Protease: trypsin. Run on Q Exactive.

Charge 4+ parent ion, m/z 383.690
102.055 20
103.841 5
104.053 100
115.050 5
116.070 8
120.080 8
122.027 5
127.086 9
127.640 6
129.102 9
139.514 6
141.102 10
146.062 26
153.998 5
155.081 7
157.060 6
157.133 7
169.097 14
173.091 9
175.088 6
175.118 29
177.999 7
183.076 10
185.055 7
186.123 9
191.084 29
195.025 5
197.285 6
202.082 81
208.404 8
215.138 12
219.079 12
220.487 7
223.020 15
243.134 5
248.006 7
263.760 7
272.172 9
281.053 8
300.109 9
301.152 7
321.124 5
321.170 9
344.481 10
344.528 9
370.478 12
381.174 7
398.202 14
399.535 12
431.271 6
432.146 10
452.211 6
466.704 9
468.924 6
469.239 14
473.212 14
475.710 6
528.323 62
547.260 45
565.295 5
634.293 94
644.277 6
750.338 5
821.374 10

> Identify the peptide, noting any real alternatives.
SNVPALEAC[Cysteinyl]PQKR
ID confidence: 0.90

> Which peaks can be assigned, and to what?
E immonium at 102.06 | y1 at 175.12 | b2-NH3 at 185.06 | b2 at 202.08 | b3 at 301.15 | b4-NH3 at 381.17 | b4 at 398.20 | y3 at 431.27 | b5-NH3 at 452.21 | y7-H2O++ at 466.70 | b5 at 469.24 | y7++ at 475.71 | y4 at 528.32 | b6-NH3 at 565.30 | y5 at 750.34 | y6 at 821.37

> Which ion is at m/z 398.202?
Identity of m/z 398.202: b4 - the first 4 residues (SNVP), charge 1+.

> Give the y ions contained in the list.
y1, y3, y4, y5, y6 and y7.